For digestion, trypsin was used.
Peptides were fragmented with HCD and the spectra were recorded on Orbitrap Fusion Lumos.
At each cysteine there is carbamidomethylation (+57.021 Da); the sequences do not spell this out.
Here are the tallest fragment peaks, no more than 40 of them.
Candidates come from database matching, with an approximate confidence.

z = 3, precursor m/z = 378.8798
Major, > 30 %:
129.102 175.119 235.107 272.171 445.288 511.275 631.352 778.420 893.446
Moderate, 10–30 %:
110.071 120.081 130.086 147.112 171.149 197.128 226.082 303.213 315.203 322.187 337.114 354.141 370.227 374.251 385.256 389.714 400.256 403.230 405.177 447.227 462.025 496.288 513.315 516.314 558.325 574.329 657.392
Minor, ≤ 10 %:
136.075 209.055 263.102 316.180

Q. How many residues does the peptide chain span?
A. 10 residues.

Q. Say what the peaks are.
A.
mz,ion
175.12,y1+ +R
303.21,y2+ +K
374.25,y3+ +A
445.29,y4+ +A
574.33,y5+ +E
631.35,y6+ +G
316.18,y6++
778.42,y7+ +F
389.71,y7++
893.45,y8+ +D
447.23,y8++
511.28,y9++ +K
405.18,int FGEA
120.08,immonium F

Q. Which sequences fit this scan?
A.
1) IKDFGEAAKR: high

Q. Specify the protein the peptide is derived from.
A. Serine/threonine-protein phosphatase 1 regulatory subunit 10 (PPP1R10, Q96QC0), residues 426 to 435.

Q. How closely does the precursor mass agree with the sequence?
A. With a calculated m/z of 378.8804, the error comes to -1.5 ppm.

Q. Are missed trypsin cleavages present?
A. 2, after K2 and K9.